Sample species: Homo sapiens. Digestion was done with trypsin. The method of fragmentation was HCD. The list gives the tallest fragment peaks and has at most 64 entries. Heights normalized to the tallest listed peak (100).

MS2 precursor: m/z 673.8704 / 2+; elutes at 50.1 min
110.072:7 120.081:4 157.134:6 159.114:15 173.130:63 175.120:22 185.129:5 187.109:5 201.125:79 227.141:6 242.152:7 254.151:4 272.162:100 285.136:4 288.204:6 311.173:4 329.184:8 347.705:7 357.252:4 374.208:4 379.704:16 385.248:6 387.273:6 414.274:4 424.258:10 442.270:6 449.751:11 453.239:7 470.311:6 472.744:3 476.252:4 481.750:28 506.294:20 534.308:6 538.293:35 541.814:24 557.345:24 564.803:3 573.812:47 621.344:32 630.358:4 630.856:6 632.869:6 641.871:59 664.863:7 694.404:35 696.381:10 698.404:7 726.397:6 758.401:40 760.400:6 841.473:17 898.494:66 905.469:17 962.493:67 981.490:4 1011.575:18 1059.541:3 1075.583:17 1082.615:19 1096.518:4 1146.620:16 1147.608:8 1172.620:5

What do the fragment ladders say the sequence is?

Precursor (2+) at m/z 673.8704: neutral mass 1345.726 Da.

From a start of water plus a proton (19.018), the y ions read from the C-terminal end:
y1 175.120: +156.102 = R
y2 288.204: +113.084 = L/I
y3 387.273: +99.069 = V
y4 534.308: +147.035 = M(+15.99)
y5 621.344: +87.036 = S
y6 758.401: +137.057 = H
y7 905.469: +147.068 = F
y8 962.493: +57.024 = G
y9 1075.583: +113.090 = L/I
y10 1146.620: +71.037 = A
MH+ - last y ion: 200.11 = a gap that could be L/I + S, or T + V

b-ion series, N-terminus onward, starting at 1.007 (a proton):
b2 201.125: +200.118 = a gap that could be L/I + S, or T + V
b3 272.162: +71.037 = A
b4 385.248: +113.086 = L/I
b5 442.270: +57.022 = G
b7 726.397: +284.127 = a gap that could be F + H
b ion 1059.541: +333.144 = a gap that could be F + W
b ion 1172.620: +113.079 = L/I
The whole peptide (MH+ - H2O) lies 156.10 above the last b ion, matching R

The steps fix [gap 200.118]ALGFHSM(+15.99)VLR, where a mass stands for residues that they leave open. I and L are not distinguished.

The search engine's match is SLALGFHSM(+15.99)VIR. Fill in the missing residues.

- SL: calculated 200.116, observed 200.118
Total: 1345.718 Da calculated, 1345.726 Da from the precursor.

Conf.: 0.99
Marked peaks: immonium H 110.072, immonium F 120.081, internal-LA-CO 157.134, a2 173.130, y1 175.120, internal-LA 185.129, b2 201.125, internal-ALG 242.152, b3-H2O 254.151, b3 272.162, internal-FH 285.136, y2 288.204, y6-CH4SO^2+ 347.705, a4 357.252, y6^2+ 379.704, b4 385.248, y3 387.273, a5 414.274, b5-H2O 424.258, b5 442.270, y8-CH4SO^2+ 449.751, y7^2+ 453.239, y4-CH4SO 470.311, y8-H2O^2+ 472.744, y8^2+ 481.750, y9-CH4SO^2+ 506.294, y4 534.308, y9^2+ 538.293, y10-CH4SO^2+ 541.814, y5-CH4SO 557.345, y10-H2O^2+ 564.803, y10^2+ 573.812, y5 621.344, y11^2+ 630.358, y11^2+ iso1 630.856, p-CH4SO^2+ 641.871, p-H2O^2+ 664.863, y6-CH4SO 694.404, a7 698.404, b7 726.397, y6 758.401, y7-CH4SO 841.473, y8-CH4SO 898.494, y7 905.469, y8 962.493, y9-CH4SO 1011.575, b10 1059.541, y9 1075.583, y10-CH4SO 1082.615, y10 1146.620, b11 1172.620